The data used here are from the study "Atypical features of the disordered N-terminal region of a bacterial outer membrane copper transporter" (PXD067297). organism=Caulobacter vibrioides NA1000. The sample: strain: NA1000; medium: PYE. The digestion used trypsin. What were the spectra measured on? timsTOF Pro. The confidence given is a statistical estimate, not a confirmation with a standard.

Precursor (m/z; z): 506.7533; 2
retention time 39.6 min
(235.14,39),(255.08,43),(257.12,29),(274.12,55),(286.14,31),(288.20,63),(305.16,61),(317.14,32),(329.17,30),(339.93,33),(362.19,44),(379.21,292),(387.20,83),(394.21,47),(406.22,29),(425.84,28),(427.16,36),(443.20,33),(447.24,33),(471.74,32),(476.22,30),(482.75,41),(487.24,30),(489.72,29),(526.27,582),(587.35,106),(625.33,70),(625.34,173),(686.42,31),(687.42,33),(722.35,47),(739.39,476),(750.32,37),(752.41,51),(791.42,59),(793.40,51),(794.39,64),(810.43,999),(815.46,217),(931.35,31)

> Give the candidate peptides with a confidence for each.
AMANVFGFR - 99%

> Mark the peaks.
379.21 y3; 526.27 y4; 625.34 y5; 739.39 y6; 810.43 y7; 274.12 b3; 487.24 b5; 305.16 y2-NH3; 793.40 y7-NH3

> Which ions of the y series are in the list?
y3, y4, y5, y6 and y7.

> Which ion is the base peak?
Ion: y7. m/z: 810.43. Corresponds to the last 7 residues (ANVFGFR), charge 1+.

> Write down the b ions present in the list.
b3 and b5.